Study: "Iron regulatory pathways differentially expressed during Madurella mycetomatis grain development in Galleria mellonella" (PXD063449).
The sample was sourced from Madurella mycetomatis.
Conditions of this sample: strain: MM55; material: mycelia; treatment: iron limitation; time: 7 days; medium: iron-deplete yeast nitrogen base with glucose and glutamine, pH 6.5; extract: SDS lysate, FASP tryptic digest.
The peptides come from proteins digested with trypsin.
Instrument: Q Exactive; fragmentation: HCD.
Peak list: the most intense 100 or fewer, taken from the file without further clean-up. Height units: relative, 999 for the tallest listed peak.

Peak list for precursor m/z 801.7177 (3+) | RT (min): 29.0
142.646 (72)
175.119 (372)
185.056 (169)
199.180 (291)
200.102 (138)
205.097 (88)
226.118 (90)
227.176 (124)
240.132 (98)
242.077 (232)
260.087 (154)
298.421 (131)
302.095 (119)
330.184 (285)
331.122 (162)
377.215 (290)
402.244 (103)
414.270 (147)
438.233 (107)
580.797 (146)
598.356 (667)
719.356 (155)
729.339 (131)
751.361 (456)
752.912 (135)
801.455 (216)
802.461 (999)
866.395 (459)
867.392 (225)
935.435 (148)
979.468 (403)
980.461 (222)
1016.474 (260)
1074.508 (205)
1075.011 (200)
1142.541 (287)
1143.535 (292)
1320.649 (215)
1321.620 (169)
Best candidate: LITTWSEDHGGLSASEEGETKR (confidence 90%)
Elemental formula: C101H159N29O39
Intensity explained: 16%
Organism: Madurella mycetomatis
Measured neutral mass: 2402.131 Da
Residues the ladder does not order: T3-D8, G10-A14, S15-E16, E17-K21
Interpreted peaks: y1 at 175.119 | a2 at 199.180 | y13 at 1320.649 | y6 at 719.356 | y8 at 935.435 | y14^2+ at 729.339 | b2 at 227.176